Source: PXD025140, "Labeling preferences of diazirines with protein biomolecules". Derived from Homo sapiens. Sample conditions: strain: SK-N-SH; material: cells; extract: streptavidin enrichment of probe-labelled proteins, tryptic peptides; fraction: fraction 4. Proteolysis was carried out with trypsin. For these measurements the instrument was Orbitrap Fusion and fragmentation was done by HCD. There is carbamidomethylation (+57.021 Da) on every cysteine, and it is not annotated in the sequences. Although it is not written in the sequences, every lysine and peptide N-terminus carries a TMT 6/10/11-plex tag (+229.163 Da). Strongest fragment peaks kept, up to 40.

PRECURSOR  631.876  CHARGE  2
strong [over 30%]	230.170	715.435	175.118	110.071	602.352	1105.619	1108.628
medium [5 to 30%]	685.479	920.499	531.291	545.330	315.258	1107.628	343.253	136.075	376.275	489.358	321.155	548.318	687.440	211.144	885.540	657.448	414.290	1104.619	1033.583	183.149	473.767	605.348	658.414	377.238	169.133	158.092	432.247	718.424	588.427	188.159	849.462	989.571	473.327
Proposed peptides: {"IAMGIPLYR": "99%"}
Bond coverage: 6 of 8 | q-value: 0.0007 | From protein: Acetyl-CoA carboxylase 1 (ACACA, Q13085) | Protein positions: 464-472 | Neutral mass: 1261.737 Da | Peptide ends: one end was not made by the enzyme
Fragment assignments: 136.075 (Imm-Y); 158.092 (y1-NH3); 175.118 (y1); 183.149 (int(IP-CO)); 211.144 (int(IP)); 230.170 (tag ion); 315.258 (a1); 321.155 (y2-NH3); 343.253 (b1); 414.290 (b2); 531.291 (y4-NH3); 545.330 (b3); 548.318 (y4); 602.352 (b4); 687.440 (a5); 715.435 (b5); 718.424 (y6); 849.462 (y7); 920.499 (y8)